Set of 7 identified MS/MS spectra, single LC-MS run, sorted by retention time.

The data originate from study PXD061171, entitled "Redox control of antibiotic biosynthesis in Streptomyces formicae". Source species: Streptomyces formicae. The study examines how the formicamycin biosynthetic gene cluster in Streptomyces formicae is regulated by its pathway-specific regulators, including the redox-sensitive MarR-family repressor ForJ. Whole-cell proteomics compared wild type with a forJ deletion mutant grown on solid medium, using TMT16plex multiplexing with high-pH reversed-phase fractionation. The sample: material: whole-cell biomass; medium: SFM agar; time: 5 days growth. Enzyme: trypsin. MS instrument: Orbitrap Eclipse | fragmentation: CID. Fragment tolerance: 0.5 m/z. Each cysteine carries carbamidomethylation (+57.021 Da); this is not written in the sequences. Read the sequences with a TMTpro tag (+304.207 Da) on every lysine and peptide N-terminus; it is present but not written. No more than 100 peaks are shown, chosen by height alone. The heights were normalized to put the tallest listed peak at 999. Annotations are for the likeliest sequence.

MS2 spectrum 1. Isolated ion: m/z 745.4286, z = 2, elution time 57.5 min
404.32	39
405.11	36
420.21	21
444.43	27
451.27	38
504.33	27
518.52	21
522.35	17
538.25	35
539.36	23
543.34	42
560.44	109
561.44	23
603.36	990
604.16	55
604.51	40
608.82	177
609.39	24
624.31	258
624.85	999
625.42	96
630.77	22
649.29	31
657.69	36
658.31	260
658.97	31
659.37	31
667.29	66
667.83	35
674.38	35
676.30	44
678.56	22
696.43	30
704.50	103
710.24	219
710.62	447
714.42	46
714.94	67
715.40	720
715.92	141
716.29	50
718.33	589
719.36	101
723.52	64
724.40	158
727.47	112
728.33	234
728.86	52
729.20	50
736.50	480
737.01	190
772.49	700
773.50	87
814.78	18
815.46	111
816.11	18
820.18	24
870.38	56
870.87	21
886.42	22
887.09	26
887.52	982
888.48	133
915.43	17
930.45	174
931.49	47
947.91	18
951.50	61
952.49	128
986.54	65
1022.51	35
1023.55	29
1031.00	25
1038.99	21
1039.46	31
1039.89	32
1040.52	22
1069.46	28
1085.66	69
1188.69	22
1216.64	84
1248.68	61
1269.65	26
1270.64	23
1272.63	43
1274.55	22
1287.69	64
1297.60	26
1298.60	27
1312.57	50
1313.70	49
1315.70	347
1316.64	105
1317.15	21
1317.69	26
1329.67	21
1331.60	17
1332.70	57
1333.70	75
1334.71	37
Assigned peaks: 504.33 [y(4)] | 603.36 [y(5)] | 718.33 [y(6)] | 930.45 [y(8)] | 404.32 [b(1)] | 560.44 [b(2)] | 772.49 [b(4)] | 887.52 [b(5)] | 986.54 [b(6)] | 1085.66 [b(7)] | 1216.64 [b(8)] | 608.82 [b(8)^2] | 1315.70 [b(9)] | 658.31 [b(9)^2] | 815.46 [y(7)-H2O] | 543.34 [b(2)-NH3] | 870.38 [b(5)-NH3] | 1188.69 [a(8)] | 736.50 [parent-H2O^2] | 561.44 [b(2) 13C] | 604.16 [y(5) 13C] | 719.36 [y(6) 13C] | 773.50 [b(4) 13C] | 888.48 [b(5) 13C] | 931.49 [y(8) 13C] | 1316.64 [b(9) 13C]
Top hit: VRPDDVVMVR
ID confidence: almost certain, 99%

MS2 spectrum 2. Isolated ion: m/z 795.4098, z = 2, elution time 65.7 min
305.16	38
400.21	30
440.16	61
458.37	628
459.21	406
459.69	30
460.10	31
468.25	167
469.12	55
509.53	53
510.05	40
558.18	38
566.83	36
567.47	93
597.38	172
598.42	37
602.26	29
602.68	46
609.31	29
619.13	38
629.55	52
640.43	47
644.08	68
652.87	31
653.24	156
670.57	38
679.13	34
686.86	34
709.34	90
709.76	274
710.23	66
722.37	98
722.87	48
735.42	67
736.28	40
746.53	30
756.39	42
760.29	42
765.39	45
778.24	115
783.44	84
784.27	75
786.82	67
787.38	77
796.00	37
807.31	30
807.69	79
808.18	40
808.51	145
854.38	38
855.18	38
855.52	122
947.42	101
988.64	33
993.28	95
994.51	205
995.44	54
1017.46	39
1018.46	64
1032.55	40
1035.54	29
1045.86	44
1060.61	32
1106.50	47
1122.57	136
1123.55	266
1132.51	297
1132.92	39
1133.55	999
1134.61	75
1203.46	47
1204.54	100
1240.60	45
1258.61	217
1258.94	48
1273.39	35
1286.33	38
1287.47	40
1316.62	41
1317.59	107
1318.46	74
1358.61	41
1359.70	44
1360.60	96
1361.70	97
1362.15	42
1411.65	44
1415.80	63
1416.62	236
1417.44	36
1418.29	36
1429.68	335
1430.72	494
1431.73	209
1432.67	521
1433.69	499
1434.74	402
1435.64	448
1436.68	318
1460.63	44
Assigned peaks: 458.37 [y(4)] | 1122.57 [y(10)] | 468.25 [b(1)] | 597.38 [b(2)] | 783.44 [b(4)] | 854.38 [b(5)] | 1017.46 [b(6)] | 1132.51 [b(7)] | 1316.62 [b(9)] | 1415.80 [b(10)] | 765.39 [b(4)-H2O] | 469.12 [b(1) 13C] | 598.42 [b(2) 13C]
Top hit: YEGEAYDALVR
ID confidence: highly likely, 90%

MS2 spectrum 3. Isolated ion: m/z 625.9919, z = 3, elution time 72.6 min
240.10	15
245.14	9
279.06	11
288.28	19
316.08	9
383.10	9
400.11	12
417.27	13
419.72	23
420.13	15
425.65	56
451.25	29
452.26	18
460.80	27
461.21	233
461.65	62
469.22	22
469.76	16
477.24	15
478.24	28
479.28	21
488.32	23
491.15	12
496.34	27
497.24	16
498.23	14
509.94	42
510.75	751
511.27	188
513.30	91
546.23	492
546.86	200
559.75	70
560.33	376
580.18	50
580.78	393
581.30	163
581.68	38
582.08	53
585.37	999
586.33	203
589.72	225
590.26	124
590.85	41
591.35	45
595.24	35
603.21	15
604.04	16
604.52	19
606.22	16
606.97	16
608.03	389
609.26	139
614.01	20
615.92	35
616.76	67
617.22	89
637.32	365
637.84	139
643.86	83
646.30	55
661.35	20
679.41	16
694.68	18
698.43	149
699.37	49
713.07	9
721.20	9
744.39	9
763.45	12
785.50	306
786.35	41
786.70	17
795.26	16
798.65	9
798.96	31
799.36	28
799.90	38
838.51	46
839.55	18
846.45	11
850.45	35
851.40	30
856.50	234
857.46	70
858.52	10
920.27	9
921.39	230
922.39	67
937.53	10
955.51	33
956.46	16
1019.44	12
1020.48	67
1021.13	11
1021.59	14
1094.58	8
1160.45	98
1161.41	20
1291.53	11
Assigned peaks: 488.32 [y(4)] | 585.37 [y(5)] | 698.43 [y(6)] | 785.50 [y(7)] | 856.50 [y(8)] | 955.51 [y(9)] | 478.24 [y(9)^2] | 850.45 [b(5)] | 921.39 [b(6)] | 461.21 [b(6)^2] | 1020.48 [b(7)] | 510.75 [b(7)^2] | 546.23 [b(8)^2] | 589.72 [b(9)^2] | 646.30 [b(10)^2] | 838.51 [y(8)-H2O] | 419.72 [y(8)-H2O^2] | 1160.45 [b(9)-H2O] | 580.78 [b(9)-H2O^2] | 637.32 [b(10)-H2O^2] | 586.33 [y(5) 13C] | 699.37 [y(6) 13C] | 786.35 [y(7) 13C] | 839.55 [y(8)-H2O 13C] | 857.46 [y(8) 13C] | 922.39 [b(6) 13C] | 956.46 [y(9) 13C] | 1161.41 [b(9)-H2O 13C]
Top hit: GDEDEAVASLPAELR
ID confidence: almost certain, 99%

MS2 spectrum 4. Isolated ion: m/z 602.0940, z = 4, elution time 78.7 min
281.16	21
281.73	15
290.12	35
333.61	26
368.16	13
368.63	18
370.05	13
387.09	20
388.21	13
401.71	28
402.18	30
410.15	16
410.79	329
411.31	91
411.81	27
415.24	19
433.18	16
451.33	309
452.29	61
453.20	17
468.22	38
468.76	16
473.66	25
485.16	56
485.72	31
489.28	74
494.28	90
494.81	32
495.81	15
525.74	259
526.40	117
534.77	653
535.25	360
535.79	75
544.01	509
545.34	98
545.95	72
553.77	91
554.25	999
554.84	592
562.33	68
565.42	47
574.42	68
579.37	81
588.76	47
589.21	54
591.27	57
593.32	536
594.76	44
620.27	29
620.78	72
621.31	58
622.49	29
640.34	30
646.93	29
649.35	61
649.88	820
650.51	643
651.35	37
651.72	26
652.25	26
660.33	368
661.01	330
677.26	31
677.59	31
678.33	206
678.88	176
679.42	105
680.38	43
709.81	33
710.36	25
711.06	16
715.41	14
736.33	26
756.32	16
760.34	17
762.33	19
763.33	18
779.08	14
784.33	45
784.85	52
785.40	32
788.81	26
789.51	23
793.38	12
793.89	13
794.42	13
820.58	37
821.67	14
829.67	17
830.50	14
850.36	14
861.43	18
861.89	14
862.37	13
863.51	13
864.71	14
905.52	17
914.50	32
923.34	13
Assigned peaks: 451.33 [y(1)] | 579.37 [y(2)] | 820.58 [y(5)] | 410.79 [y(5)^2] | 525.74 [y(7)^2] | 554.25 [y(8)^2] | 660.33 [y(10)^2] | 494.28 [b(8)^2] | 544.01 [b(9)^2] | 649.88 [b(11)^2] | 678.33 [b(12)^2] | 545.34 [b(3)-NH3 or y(8)-H2O^2] | 452.29 [y(1) 13C] | 821.67 [y(5) 13C]
Top hit: GVTPGLGTVLVGDDPGSQK
ID confidence: almost certain, 99%

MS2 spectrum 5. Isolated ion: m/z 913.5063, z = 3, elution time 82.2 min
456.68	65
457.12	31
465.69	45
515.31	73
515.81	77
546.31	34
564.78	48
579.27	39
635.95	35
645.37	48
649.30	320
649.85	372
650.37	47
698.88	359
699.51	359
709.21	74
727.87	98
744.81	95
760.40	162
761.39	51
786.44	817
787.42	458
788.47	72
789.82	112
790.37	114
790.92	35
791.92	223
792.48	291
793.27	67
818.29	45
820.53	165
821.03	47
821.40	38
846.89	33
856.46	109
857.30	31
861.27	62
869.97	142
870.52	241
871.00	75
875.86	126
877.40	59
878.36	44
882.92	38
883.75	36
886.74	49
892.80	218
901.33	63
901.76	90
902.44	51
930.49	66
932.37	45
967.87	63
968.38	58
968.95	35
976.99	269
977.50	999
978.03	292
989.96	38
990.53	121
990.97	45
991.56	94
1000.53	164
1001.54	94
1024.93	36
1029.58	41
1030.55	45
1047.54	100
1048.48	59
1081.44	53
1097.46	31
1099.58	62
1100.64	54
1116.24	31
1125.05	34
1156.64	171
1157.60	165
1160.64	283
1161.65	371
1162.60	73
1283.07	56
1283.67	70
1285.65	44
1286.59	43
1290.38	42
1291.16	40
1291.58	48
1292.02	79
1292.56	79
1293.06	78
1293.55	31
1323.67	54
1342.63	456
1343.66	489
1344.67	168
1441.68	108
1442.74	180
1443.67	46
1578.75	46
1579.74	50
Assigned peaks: 786.44 [y(7)] | 1000.53 [y(9)] | 1099.58 [y(10)] | 1156.64 [y(11)] | 1285.65 [y(12)] | 1342.63 [y(13)] | 1441.68 [y(14)] | 1578.75 [y(15)] | 790.37 [y(15)^2] | 990.53 [y(19)^2] | 546.31 [b(3)] | 645.37 [b(4)] | 760.40 [b(5)] | 1160.64 [b(9)] | 649.85 [b(10)^2] | 727.87 [b(12)^2] | 791.92 [b(13)^2] | 820.53 [b(14)^2] | 869.97 [b(15)^2] | 977.50 [b(17)^2] | 1029.58 [b(8)-H2O] | 698.88 [b(11)^2 or y(20)^3] | 1047.54 [b(8) or y(20)^2] | 761.39 [b(5) 13C] | 787.42 [y(7) 13C] | 1001.54 [y(9) 13C] | 1100.64 [y(10) 13C] | 1286.59 [y(12) 13C] | 1579.74 [y(15) 13C]
Top hit: LGAVDTSVLHVGEGVVDPQSTVVR
ID confidence: almost certain, 99%

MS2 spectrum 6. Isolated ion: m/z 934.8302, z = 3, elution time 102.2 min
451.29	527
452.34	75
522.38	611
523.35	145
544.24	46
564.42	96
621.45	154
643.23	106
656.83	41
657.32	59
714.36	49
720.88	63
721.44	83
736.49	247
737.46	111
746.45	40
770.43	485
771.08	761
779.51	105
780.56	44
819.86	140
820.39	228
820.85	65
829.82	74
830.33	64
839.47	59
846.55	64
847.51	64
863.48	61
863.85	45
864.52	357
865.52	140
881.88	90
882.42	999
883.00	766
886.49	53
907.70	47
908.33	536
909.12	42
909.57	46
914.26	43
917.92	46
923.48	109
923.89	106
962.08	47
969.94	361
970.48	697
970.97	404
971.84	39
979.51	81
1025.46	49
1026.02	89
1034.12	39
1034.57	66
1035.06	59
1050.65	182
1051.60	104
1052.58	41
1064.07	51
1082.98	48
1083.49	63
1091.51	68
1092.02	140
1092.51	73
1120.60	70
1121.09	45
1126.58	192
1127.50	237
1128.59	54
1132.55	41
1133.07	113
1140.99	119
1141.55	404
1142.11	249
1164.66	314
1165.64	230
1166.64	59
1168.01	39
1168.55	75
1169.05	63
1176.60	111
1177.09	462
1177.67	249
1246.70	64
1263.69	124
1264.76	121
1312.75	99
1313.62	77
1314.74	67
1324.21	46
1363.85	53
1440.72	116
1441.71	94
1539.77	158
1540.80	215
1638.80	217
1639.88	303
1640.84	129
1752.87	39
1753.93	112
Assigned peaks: 451.29 [y(1)] | 522.38 [y(2)] | 621.45 [y(3)] | 736.49 [y(4)] | 864.52 [y(5)] | 1050.65 [y(6)] | 1164.66 [y(7)] | 1263.69 [y(8)] | 779.51 [b(4)] | 979.51 [b(6)] | 1126.58 [b(7)] | 1312.75 [b(8)] | 1440.72 [b(9)] | 720.88 [b(9)^2] | 1539.77 [b(10)] | 770.43 [b(10)^2] | 1638.80 [b(11)] | 820.39 [b(11)^2] | 1752.87 [b(12)] | 970.48 [b(13)^2] | 1034.12 [b(14)^2] | 1092.02 [b(15)^2] | 1141.55 [b(16)^2] | 1176.60 [b(17)^2] | 846.55 [y(5)-H2O] | 1246.70 [y(8)-NH3] | 452.34 [y(1) 13C] | 523.35 [y(2) 13C] | 737.46 [y(4) 13C] | 780.56 [b(4) 13C] | 865.52 [y(5) 13C] | 1051.60 [y(6) 13C] | 1165.64 [y(7) 13C] | 1264.76 [y(8) 13C] | 1313.62 [b(8) 13C] | 1441.71 [b(9) 13C]
Top hit: VDFIEAM[+15.9949]WQVVNWQDVAK
ID confidence: almost certain, 99%

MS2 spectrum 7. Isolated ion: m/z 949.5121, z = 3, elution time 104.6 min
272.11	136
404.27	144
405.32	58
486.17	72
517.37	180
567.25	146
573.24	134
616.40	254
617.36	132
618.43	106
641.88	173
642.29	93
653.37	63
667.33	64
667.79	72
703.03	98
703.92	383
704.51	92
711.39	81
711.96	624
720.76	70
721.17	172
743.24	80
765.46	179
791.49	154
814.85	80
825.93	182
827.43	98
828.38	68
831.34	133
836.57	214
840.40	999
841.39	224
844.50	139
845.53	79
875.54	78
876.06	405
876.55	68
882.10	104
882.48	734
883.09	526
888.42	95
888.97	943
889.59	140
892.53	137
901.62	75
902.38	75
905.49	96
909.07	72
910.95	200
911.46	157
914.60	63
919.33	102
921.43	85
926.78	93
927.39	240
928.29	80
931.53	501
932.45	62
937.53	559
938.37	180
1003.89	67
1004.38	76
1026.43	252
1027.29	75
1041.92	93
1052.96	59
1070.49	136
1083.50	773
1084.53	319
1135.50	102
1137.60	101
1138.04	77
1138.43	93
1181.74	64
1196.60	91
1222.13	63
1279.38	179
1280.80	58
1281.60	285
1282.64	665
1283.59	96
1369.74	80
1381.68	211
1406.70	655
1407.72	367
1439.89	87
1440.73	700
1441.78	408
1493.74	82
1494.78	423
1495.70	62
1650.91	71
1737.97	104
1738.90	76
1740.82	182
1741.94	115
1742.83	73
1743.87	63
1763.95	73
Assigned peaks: 272.11 [y(2)] | 573.24 [y(5)] | 743.24 [y(7)] | 840.40 [y(8)] | 1026.43 [y(10)] | 1083.50 [y(11)] | 1196.60 [y(12)] | 1406.70 [y(14)] | 703.92 [y(14)^2] | 1041.92 [y(21)^2] | 765.46 [b(4)] | 836.57 [b(5)] | 937.53 [b(6)] | 1181.74 [b(8)] | 1282.64 [b(9)] | 641.88 [b(9)^2] | 1369.74 [b(10)] | 1440.73 [b(11)] | 1650.91 [b(13)] | 825.93 [b(13)^2] | 1763.95 [b(14)] | 882.48 [b(14)^2] | 910.95 [b(15)^2] | 1003.89 [b(17)^2] | 1137.60 [b(20)^2] | 1279.38 [b(23)-H2O^2] | 841.39 [y(8) 13C] | 1027.29 [y(10) 13C] | 1084.53 [y(11) 13C] | 1283.59 [b(9) 13C] | 1407.72 [y(14) 13C] | 1441.78 [b(11) 13C]
Top hit: FSLIATPFTSAPLIGADPGLADDPR
ID confidence: almost certain, 99%